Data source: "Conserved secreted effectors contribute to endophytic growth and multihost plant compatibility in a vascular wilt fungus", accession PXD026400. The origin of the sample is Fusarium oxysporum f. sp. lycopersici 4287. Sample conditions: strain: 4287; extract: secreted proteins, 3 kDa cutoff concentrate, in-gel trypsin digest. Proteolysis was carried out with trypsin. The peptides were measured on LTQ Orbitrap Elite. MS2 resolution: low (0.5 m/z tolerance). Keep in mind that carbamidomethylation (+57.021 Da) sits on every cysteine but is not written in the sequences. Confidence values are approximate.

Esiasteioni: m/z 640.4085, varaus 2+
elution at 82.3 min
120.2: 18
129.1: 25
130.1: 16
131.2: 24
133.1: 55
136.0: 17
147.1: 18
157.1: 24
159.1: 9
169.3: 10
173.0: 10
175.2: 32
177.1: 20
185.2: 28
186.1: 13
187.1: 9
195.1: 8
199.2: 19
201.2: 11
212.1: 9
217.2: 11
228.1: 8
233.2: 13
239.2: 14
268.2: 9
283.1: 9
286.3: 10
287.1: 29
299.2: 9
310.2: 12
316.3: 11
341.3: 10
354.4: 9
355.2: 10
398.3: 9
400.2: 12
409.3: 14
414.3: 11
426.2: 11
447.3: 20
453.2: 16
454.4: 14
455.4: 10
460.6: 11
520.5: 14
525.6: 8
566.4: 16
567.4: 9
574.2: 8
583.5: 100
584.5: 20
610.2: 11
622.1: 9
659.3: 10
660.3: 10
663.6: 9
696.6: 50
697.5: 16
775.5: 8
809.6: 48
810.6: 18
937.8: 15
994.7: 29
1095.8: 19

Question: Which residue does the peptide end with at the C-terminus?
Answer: That is arginine (R).

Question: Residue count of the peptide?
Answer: Length: 12 residues.

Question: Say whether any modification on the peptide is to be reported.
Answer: None.

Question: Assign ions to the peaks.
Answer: 175.2 is y1, 185.2 is b2, 268.2 is b3-H2O, 286.3 is b3, 566.4 is b6-H2O, 583.5 is y5, 696.6 is y6, 809.6 is y7, 810.6 is y7 isotope, 937.8 is y8, 994.7 is y9, 1095.8 is y10

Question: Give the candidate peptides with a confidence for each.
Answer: LATGQIIPVLVR
P(correct): 99%
Runners-up: none